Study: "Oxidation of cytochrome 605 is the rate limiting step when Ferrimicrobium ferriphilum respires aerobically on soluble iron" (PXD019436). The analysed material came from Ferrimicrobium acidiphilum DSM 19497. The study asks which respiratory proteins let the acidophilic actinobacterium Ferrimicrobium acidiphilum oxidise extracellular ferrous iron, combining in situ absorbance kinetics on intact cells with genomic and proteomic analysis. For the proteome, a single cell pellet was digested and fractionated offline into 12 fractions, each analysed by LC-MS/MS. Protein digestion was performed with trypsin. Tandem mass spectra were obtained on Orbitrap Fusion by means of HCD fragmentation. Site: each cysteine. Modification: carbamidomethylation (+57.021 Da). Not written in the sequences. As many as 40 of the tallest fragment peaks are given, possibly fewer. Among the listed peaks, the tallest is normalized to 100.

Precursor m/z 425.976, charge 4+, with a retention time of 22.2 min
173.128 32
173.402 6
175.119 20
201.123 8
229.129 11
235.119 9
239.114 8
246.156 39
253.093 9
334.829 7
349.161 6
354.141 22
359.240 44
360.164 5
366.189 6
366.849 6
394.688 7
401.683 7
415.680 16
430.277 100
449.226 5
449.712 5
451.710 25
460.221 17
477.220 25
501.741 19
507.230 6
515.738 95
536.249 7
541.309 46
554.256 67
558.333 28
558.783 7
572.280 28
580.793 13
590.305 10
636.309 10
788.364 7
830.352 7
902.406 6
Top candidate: SITHDPHNQLQALAR
How sure: 99%
Competing matches: none in contention
Mods: none
Chemical formula: C72H117N25O23
Explained intensity: 84%
Bonds covered: 10 of 14
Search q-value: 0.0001
Protein: D-glycero-alpha-D-manno-heptose 1-phosphate guanylyltransferase (hddC2, A0A0D8FXH3)
Residues: 589-603
Organism: Ferrimicrobium acidiphilum
Observed mass: 1699.875 Da
Order taken from the database: S1-I2, T3-D5, P6-H7
Ion assignments: y4 at 430.277, b9++ at 515.738, b5 at 554.256, y5-NH3 at 541.309, y3 at 359.240, y2 at 246.156, a2 at 173.128, y5 at 558.333, b10++ at 572.280, b8++ at 451.710, int. PHNQ at 477.220, int. THD at 354.141, y1 at 175.119, y2-NH3 at 229.129, int. PHNQL at 590.305, b11++ at 636.309, int. PH at 235.119, int. HD at 253.093, b2 at 201.123, int. TH at 239.114, b5-H2O at 536.249, b7++ at 394.688, b7 at 788.364, b9-NH3++ at 507.230, b8 at 902.406, int. PHN at 349.161